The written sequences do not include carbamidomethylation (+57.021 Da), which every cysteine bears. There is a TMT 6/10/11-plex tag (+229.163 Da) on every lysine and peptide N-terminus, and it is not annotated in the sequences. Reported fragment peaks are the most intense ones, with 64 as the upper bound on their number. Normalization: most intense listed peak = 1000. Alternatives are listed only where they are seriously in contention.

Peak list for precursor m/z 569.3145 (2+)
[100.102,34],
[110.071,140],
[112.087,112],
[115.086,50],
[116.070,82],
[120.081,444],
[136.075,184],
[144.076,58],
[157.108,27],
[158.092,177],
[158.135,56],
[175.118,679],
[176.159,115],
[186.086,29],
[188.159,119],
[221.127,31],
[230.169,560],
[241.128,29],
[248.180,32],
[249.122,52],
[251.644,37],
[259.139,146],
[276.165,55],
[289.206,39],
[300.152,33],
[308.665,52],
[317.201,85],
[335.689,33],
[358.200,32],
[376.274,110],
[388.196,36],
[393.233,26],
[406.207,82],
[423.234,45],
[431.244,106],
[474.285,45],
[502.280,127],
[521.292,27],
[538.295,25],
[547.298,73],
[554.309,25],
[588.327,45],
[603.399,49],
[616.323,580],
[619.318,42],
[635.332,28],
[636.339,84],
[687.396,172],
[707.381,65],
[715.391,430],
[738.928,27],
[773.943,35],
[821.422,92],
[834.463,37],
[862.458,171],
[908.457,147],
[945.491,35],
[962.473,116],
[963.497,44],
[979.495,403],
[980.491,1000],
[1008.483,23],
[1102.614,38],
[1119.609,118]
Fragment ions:
* 175.118 = y1 +R
* 276.165 = y2 +T
* 423.234 = y3 +F
* 636.339 = y5 +NV
* 707.381 = y6 +A
* 821.422 = y7 +N
* 317.201 = b1 +S
* 431.244 = b2 +N
* 502.280 = b3 +A
* 616.323 = b4 +N
* 715.391 = b5 +V
* 862.458 = b6 +F
* 963.497 = b7 +T
* 157.108 = y1-18
* 158.092 = y1-17
* 259.139 = y2-17
* 406.207 = y3-17
* 619.318 = y5-17
* 945.491 = b7-18
* 289.206 = a1
* 474.285 = a3
* 588.327 = a4
* 687.396 = a5
* 834.463 = a6
* 186.086 = NA internal
* 221.127 = FT-28 internal
* 249.122 = FT internal
* 112.087 = imm R-17
* 120.081 = imm F
* 230.169 = cleaved tag
Potential peptides: {"SNANVFTR": 0.99}
PTMs: only the fixed ones
Chemical formula: C46[13C]4H81N14[15N]O15
Calculated mass: 1136.6141 Da
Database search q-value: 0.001
Measured neutral mass: 1136.614 Da

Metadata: Sampled organism(s): Nematostella vectensis. The sample: material: decellularized mesoglea (extracellular matrix). The peptides result from digestion with trypsin. Instrument used: Q Exactive.